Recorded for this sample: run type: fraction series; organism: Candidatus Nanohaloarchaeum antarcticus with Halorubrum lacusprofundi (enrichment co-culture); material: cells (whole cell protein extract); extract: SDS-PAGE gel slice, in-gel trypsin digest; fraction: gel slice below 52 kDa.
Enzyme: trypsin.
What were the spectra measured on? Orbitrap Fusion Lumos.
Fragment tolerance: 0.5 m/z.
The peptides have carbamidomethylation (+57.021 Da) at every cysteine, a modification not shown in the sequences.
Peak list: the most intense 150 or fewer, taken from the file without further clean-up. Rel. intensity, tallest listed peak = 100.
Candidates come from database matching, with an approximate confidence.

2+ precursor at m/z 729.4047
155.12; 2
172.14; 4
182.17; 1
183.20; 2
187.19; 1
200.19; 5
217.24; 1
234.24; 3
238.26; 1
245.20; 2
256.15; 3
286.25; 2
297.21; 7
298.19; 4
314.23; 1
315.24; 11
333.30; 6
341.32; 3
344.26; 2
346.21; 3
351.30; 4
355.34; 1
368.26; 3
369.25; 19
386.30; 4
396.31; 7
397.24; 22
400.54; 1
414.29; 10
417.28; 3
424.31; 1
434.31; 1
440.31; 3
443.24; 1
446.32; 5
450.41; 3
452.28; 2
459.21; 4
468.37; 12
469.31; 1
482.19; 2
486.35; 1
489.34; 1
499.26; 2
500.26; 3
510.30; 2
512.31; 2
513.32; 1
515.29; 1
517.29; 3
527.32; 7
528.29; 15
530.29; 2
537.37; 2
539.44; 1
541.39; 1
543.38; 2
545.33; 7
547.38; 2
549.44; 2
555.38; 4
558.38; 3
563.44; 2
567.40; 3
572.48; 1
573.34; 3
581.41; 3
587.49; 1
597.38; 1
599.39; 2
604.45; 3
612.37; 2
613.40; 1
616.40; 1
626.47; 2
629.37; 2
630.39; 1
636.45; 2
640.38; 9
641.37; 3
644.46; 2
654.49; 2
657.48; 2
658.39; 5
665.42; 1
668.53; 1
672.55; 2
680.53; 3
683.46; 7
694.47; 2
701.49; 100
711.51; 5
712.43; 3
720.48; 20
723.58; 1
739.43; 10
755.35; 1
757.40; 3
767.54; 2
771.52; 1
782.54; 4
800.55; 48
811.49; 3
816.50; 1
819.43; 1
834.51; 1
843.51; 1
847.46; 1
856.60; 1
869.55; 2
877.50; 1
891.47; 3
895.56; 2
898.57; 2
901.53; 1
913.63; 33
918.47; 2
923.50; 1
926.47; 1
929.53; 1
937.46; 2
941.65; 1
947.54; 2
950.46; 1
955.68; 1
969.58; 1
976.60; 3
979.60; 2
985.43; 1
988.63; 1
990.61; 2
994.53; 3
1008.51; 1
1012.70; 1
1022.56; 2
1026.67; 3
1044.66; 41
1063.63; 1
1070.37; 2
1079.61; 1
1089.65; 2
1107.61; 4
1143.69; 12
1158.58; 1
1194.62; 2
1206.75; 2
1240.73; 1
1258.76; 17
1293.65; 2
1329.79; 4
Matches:
1. QADVMIVPGTIVSK [very high]
Elemental formula: C64H112N16O20S
Backbone bonds with an ion: 12 of 13
Marked peaks: y2 234.24; y3 333.30; y4 446.32; y5 547.38; y6 604.45; y7 701.49; y7^2 351.30; y8 800.55; y9 913.63; y10 1044.66; y11 1143.69; y12 1258.76; y13 1329.79; b2 200.19; b4 414.29; b5 545.33; b6 658.39; b7 757.40; y5-17 530.29; y7-18 683.46; y8-18 782.54; y10-18 1026.67; b2-17 183.20; b3-18 297.21; b4-18 396.31; b4-17 397.24; b5-18 527.32; b5-17 528.29; b6-18 640.38; b7-18 739.43; b10-18 994.53; b11-18 1107.61; b12-18 1206.75; a2 172.14; a4 386.30; a5 517.29; b3 or y3-18 315.24; p-18^2 720.48